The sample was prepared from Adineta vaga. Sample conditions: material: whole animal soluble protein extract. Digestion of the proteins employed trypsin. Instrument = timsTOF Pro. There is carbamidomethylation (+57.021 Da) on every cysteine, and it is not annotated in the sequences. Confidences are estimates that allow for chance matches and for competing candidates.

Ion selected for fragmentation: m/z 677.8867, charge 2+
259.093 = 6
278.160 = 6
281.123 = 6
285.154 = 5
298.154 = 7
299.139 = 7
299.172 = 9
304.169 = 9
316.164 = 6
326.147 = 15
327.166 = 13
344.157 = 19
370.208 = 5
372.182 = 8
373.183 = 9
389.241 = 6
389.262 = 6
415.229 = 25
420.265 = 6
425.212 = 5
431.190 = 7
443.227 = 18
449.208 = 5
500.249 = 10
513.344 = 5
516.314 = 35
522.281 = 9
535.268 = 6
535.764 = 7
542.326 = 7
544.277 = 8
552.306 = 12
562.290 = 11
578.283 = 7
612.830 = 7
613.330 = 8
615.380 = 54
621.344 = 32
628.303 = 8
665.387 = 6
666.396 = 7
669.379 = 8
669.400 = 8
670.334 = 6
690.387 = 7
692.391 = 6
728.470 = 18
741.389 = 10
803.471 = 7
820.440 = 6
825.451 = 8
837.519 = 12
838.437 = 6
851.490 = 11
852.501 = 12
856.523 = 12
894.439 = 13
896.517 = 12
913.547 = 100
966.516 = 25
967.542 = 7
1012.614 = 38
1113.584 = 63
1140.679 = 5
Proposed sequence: IKFDSVIYIEK
Conf.: very high
Runners-up: none
Molecular formula: C65H103N13O18
Calculated mass: 1353.7544 Da
Share of listed intensity explained: 21%
Measured neutral mass: 1353.759 Da
Order not fixed by the main ion series: S5-V6, I9-K11
Fragment ions:
1113.584,y9
621.344,y10++
552.306,y4
851.490,y7
613.330,y10-NH3++ 13C
669.379,prec-NH3++
803.471,b7
612.830,y10-NH3++
690.387,b6
665.387,y5
389.262,b3
389.241,y3
449.208,internal FDSV